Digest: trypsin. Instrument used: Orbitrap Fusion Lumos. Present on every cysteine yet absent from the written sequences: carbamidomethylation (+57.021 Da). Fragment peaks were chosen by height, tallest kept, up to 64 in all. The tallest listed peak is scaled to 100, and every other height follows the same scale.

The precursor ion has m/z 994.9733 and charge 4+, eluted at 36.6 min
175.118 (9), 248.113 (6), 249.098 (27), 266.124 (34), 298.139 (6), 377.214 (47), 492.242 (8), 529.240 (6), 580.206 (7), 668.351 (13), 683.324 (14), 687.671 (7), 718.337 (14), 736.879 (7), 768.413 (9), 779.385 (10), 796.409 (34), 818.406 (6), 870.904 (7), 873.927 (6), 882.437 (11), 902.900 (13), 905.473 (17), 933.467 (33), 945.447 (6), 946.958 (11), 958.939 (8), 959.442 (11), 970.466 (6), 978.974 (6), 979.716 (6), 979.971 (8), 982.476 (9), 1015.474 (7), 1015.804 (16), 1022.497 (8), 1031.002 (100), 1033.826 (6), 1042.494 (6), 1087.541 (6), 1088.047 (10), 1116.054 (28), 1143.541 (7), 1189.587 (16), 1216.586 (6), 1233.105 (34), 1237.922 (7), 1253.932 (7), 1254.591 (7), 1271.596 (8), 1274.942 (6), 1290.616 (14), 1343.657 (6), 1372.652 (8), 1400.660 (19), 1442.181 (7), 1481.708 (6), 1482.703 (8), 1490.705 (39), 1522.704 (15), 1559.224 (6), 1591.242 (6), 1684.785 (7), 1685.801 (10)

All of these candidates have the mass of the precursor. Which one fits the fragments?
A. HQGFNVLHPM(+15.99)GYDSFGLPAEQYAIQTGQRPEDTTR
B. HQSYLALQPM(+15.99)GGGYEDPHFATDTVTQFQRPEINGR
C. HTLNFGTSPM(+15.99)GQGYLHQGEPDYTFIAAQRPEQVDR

Answer: A
The counts of b and y ions that match are 26 for A, 3 for B and 1 for C.

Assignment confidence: 0.99
Fragment ions: y1 (175.118); b2-H2O (248.113); b2-NH3 (249.098); b2 (266.124); internal PAE (298.139); y3 (377.214); y4 (492.242); internal PM(+15.99)GYD (580.206); b6 (683.324); y18³⁺ (687.671); y6 (718.337); y13²⁺ (736.879); a7 (768.413); b7-NH3 (779.385); b7 (796.409); y14²⁺ (818.406); y15-NH3²⁺ (873.927); y15²⁺ (882.437); a8 (905.473); b8 (933.467); y16²⁺ (946.958); b17²⁺ (958.939); b17²⁺ isotope (959.442); precursor-CH4SO⁴⁺ (978.974); y17²⁺ (982.476); y27³⁺ (1015.474); y27³⁺ isotope (1015.804); y18-NH3²⁺ (1022.497); y18²⁺ (1031.002); y9-NH3 (1042.494); y19²⁺ (1087.541); y19²⁺ isotope (1088.047); y20²⁺ (1116.054); y10-NH3 (1143.541); y21²⁺ (1189.587); y22²⁺ (1233.105); y33³⁺ (1237.922); y11-NH3 (1271.596); y23²⁺ (1290.616); y25²⁺ (1400.660); y27-CH4SO²⁺ (1490.705); y27²⁺ (1522.704); y28²⁺ (1591.242)